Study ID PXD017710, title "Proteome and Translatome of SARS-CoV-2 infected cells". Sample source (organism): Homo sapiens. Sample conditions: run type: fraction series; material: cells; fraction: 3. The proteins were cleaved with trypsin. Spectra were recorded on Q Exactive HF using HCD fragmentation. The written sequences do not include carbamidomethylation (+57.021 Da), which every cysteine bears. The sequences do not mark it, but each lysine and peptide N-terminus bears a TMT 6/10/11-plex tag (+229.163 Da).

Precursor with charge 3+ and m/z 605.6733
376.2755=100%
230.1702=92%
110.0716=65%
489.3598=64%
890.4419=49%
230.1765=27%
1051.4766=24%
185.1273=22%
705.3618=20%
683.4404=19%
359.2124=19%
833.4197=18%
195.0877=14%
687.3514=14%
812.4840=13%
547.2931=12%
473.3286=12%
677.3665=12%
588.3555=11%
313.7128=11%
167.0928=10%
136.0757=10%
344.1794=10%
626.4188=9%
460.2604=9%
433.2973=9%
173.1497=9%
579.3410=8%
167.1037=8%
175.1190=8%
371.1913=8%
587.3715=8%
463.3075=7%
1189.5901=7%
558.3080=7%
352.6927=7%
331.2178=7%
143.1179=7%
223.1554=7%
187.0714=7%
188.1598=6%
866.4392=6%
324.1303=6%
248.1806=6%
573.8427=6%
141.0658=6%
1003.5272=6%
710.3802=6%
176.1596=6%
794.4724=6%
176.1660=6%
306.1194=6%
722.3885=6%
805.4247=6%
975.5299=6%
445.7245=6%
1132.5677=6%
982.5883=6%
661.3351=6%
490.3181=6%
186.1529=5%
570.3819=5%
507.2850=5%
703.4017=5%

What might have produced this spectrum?
ETSGTQGIEGHLK
Reliability: almost certain

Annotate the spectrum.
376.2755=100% y1
230.1702=92% whole tag
110.0716=65% imm H
489.3598=64% y2
890.4419=49% b7
230.1765=27% none
1051.4766=24% none
185.1273=22% none
705.3618=20% b5
683.4404=19% y4
359.2124=19% b1
833.4197=18% b6
195.0877=14% internal GH
687.3514=14% b5-H2O
812.4840=13% y5
547.2931=12% b3
473.3286=12% none
677.3665=12% a5
588.3555=11% none
313.7128=11% y3^2
167.0928=10% internal GH-CO
136.0757=10% none
344.1794=10% none
626.4188=9% y3
460.2604=9% b2
433.2973=9% none
173.1497=9% none
579.3410=8% none
167.1037=8% none
175.1190=8% none
371.1913=8% none
587.3715=8% none
463.3075=7% none
1189.5901=7% b10
558.3080=7% none
352.6927=7% none
331.2178=7% a1
143.1179=7% none
223.1554=7% none
187.0714=7% internal EG
188.1598=6% none
866.4392=6% none
324.1303=6% internal EGH
248.1806=6% none
573.8427=6% none
141.0658=6% none
1003.5272=6% b8
710.3802=6% none
176.1596=6% none
794.4724=6% y5-H2O
176.1660=6% none
306.1194=6% internal EGH-H2O
722.3885=6% none
805.4247=6% a6
975.5299=6% a8
445.7245=6% none
1132.5677=6% b9
982.5883=6% y7
661.3351=6% none
490.3181=6% none
186.1529=5% none
570.3819=5% none
507.2850=5% none
703.4017=5% none